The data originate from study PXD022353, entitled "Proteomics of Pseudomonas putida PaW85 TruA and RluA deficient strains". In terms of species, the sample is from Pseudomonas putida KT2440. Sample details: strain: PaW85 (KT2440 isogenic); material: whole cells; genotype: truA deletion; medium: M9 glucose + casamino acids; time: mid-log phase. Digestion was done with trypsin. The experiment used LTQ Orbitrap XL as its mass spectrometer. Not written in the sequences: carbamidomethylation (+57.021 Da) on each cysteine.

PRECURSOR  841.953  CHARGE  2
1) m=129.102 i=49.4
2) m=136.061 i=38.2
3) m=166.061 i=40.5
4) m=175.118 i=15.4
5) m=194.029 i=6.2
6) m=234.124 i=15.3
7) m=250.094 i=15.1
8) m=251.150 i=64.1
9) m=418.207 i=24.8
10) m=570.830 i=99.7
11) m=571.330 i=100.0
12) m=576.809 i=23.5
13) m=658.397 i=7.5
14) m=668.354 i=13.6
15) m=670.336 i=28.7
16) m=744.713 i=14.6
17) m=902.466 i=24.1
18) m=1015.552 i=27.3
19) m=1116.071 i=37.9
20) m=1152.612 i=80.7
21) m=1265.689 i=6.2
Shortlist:
1. FGAAAIHIEDQVGAKR, very likely
Formula: C74H119N23O22
Theoretical neutral mass: 1681.8900 Da
Matched intensity: 30%
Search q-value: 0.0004
From protein: 2-methylisocitrate lyase (prpB, Q88KF6)
Taxon: Pseudomonas putida
Precursor neutral mass: 1681.891 Da
Residues whose order the peaks leave open: F1-A5, E9-D10, Q11-K15
Fragment ions: {"175.12": "y1+", "418.21": "b5+", "576.81": "y10++", "658.40": "y6+", "668.35": "b7+", "902.47": "y8+", "1015.55": "y9+", "1152.61": "y10+", "1265.69": "y11+"}